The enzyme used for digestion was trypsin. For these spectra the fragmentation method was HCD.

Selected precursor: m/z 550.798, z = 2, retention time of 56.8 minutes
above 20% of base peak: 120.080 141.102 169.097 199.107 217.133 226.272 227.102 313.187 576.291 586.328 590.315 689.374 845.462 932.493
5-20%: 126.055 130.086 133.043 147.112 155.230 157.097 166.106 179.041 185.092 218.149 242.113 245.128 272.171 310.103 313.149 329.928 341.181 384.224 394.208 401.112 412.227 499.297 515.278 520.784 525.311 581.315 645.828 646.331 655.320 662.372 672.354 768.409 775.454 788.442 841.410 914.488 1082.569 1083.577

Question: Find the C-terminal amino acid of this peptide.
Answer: It is arginine (R).

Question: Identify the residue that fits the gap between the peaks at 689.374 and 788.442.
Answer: The spacing comes out at 99.068. That corresponds to valine (V), residue mass 99.068.

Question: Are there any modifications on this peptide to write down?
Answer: Yes. To be listed: carbamidomethylation on C9.

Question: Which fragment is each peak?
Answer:
* 689.37 = y6
* 932.49 = y9
* 576.29 = y5
* 141.10 = a2
* 845.46 = y8
* 169.10 = b2
* 341.18 = int. PSGV
* 515.28 = y10²⁺
* 133.04 = Imm-C(cam)
* 185.09 = int. PS
* 788.44 = y7
* 914.49 = y9-H2O
* 242.11 = int. PSG
* 313.15 = b4
* 157.10 = int. GV
* 672.35 = y6-NH3
* 394.21 = b5-H2O

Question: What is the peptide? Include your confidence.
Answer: APSGVLGAC(cam)LR (0.99)